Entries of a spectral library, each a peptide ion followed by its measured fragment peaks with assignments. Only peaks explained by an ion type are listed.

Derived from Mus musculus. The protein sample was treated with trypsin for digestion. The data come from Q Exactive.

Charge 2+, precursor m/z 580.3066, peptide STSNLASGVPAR
159.077,3.0 internal AS
161.092,16.0 a2
171.076,10.0 b2-H2O
175.119,12.0 y1
189.087,22.0 b2
200.140,4.0 internal NL-CO
202.082,16.0 internal SN
228.133,5.0 internal NL
246.155,2.0 y2
258.108,11.0 b3-H2O
315.166,9.0 internal SNL
326.182,10.0 y3-NH3
343.208,35.0 y3
372.152,10.0 b4-H2O
386.202,3.0 internal SNLA
390.161,10.0 b4
442.275,3.0 y4
475.249,6.0 a5
486.220,6.0 b5-NH3
499.299,23.0 y5
503.244,13.0 b5
574.279,2.0 b6
586.330,65.0 y6
639.356,3.0 y7-H2O
657.367,100.0 y7
770.452,18.0 y8
884.491,10.0 y9
954.506,4.0 y10-NH3
971.525,17.0 y10
Assignment confidence: firm

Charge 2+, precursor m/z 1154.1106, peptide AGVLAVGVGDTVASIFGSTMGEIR
175.119,10.0 y1
217.082,4.0 internal DT
228.134,24.0 b3
288.204,5.0 y2
313.223,8.0 a4
327.204,4.0 internal AVGV
341.218,20.0 b4
384.261,17.0 a5
412.255,52.0 b5
474.269,4.0 y4
483.329,11.0 a6
511.324,16.0 b6
540.352,9.0 a7
568.346,23.0 b7
667.416,9.0 b8
850.408,22.0 y8
940.501,4.0 b11
997.480,29.0 y9
1110.570,11.0 y10
1145.600,5.0 p-NH3^2+
1197.590,30.0 y11
1268.630,42.0 y12
1367.710,18.0 y13
1468.750,27.0 y14
1583.760,16.0 y15
1640.800,92.0 y16
1739.870,24.0 y17
1778.860,8.0 y18-H2O
1796.880,100.0 y18
1895.950,28.0 y19
1966.990,13.0 y20
Assignment confidence: firm